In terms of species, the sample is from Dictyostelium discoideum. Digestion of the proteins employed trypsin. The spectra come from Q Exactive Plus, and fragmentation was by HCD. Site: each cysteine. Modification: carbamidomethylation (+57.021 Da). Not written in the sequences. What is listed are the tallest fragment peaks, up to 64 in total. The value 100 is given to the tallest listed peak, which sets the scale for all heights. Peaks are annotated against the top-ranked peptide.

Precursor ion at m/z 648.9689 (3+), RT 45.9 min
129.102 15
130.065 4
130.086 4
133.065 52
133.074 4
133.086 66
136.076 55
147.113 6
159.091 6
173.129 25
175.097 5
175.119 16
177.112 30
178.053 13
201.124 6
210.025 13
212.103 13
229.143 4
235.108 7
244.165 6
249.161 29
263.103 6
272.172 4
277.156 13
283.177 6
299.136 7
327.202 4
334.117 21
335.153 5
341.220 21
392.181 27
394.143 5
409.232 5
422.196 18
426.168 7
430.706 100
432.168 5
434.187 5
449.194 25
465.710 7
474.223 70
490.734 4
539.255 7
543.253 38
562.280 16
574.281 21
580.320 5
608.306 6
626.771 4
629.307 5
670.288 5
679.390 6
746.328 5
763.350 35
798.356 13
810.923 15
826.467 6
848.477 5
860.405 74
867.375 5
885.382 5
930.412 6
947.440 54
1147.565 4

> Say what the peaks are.
136.076: imm(Y)
173.129: internal SI-CO
175.119: y1
201.124: internal SI
212.103: internal PN
235.108: internal DF-CO
249.161: a2
263.103: internal DF
277.156: b2
299.136: internal SPN
335.153: y2
392.181: b3
394.143: internal DFM
422.196: y7-NH3(2+)
426.168: internal YDF
430.706: y7(2+)
432.168: y3-NH3
449.194: y3
465.710: y8-NH3(2+)
474.223: y8(2+)
539.255: b4
562.280: y4
574.281: y10(2+)
629.307: y11-H2O(2+)
670.288: b5
746.328: y6-NH3
763.350: y6
798.356: b6
860.405: y7
867.375: b7-H2O
885.382: b7
930.412: y8-NH3
947.440: y8
1147.565: y10

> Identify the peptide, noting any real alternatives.
LYDFMQSISPNSLNCR, 0.99

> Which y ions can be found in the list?
y1, y2, y3, y4, y6, y7, y8 and y10.